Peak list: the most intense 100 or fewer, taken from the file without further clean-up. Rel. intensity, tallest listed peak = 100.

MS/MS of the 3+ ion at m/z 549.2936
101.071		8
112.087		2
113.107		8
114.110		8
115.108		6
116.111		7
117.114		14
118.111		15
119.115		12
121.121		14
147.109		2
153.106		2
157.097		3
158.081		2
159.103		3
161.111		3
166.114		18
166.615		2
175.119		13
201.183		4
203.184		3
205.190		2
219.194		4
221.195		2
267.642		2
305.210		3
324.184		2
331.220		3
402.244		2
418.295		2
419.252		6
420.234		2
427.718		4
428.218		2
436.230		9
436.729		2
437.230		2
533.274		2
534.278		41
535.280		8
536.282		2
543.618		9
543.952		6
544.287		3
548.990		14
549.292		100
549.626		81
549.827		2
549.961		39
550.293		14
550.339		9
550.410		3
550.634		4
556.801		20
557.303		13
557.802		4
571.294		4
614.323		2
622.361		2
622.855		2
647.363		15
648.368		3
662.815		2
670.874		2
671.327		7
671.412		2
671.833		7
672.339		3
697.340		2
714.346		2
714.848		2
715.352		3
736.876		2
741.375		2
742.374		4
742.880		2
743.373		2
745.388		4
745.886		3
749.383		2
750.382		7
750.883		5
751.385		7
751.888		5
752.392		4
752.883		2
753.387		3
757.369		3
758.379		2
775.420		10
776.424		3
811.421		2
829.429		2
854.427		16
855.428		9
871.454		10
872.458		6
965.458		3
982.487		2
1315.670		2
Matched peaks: 175.119 is y1+; 331.220 is y2+; 166.114 is y2++; 871.454 is y6+; 436.230 is y6++; 556.801 is y8++; 614.323 is y9++; 419.252 is b1+; 534.278 is b2+; 647.363 is b3+; 775.420 is b4+; 1315.670 is b8+; 571.294 is y4-NH3+; 757.369 is y5-NH3+; 854.427 is y6-NH3+; 427.718 is y6-NH3++; 982.487 is y7-NH3+; 543.618 is precursor-NH3+++; 549.292 is precursor+++; 697.340 is internal-PWQER; 101.071 is imm Q; 112.087 is imm R-NH3; 305.210 is intact tag; 113.107 is reporter; 114.110 is reporter; 115.108 is reporter; 116.111 is reporter; 117.114 is reporter; 118.111 is reporter; 119.115 is reporter; 121.121 is reporter; 166.615 is y2++ isotope; 428.218 is y6-NH3++ isotope; 436.729 is y6++ isotope; 437.230 is y6++ 2nd isotope; 535.280 is b2+ isotope; 536.282 is b2+ 2nd isotope; 543.952 is precursor-NH3+++ isotope; 544.287 is precursor-NH3+++ 2nd isotope; 549.626 is precursor+++ isotope; 549.961 is precursor+++ 2nd isotope; 550.293 is precursor+++ 3rd isotope; 557.303 is y8++ isotope; 557.802 is y8++ 2nd isotope; 648.368 is b3+ isotope; 758.379 is y5-NH3+ isotope; 776.424 is b4+ isotope; 855.428 is y6-NH3+ isotope; 872.458 is y6+ isotope
Matches: {"(itraq8)-NDIQPWQERR": "almost certain"}
Mass error: -3.0 ppm | Share of listed intensity explained: 78% | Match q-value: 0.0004 | Organism: Phaeodactylum tricornutum | Neutral mass: 1644.859 Da

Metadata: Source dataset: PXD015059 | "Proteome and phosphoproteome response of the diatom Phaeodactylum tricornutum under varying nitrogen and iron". The sample is from Phaeodactylum tricornutum. Conditions of this sample: material: cells. Digestion: trypsin. The measurements were made on LTQ Orbitrap Velos.